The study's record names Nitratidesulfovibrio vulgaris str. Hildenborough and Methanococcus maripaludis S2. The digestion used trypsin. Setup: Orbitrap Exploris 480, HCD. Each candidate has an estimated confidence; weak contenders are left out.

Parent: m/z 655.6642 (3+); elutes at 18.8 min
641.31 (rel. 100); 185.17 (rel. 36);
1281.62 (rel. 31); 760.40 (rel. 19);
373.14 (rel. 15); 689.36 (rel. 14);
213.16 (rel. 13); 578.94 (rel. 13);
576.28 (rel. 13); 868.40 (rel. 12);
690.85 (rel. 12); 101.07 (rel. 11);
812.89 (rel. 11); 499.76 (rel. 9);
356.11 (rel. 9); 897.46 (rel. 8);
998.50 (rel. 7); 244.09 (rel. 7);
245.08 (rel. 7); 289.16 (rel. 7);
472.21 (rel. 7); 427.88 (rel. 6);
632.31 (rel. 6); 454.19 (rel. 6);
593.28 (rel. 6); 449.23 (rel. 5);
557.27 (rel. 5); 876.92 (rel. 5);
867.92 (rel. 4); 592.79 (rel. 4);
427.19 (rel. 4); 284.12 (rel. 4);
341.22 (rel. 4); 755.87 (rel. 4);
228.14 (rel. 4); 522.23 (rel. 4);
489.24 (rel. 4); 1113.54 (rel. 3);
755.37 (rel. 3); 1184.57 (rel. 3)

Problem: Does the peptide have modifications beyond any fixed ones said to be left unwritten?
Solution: No.

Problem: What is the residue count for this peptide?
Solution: Its length is 18 residues.

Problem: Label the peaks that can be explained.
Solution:
- 101.07: immonium Q
- 185.17: a2
- 213.16: b2
- 228.14: internal-VQ
- 244.09: internal-QD
- 245.08: internal-DE
- 284.12: internal-PAD
- 289.16: y2
- 341.22: b3
- 373.14: internal-QDE
- 449.23: y8^2
- 472.21: internal-VQDE
- 489.24: y4
- 499.76: y9^2
- 522.23: internal-PADTH
- 557.27: y10^2
- 576.28: y5
- 592.79: y11^2
- 632.31: y12-H2O^2
- 641.31: y12^2
- 689.36: y6
- 690.85: y13^2
- 755.37: y14^2
- 755.87: y14^2 13C
- 760.40: y7
- 812.89: y15^2
- 867.92: y16-H2O^2
- 868.40: y16-NH3^2
- 876.92: y16^2
- 897.46: y8
- 998.50: y9
- 1113.54: y10
- 1184.57: y11
- 1281.62: y12

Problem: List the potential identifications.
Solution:
- LVQDEVPADTHALSAENR (99%)

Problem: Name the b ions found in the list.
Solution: b2 and b3.

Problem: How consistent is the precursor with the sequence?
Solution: m/z calculated: 655.6606. Resulting error: +5.5 ppm.

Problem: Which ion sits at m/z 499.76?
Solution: Ion y9^2 is the peak at m/z 499.76: the last 9 residues (THALSAENR), charge 2+.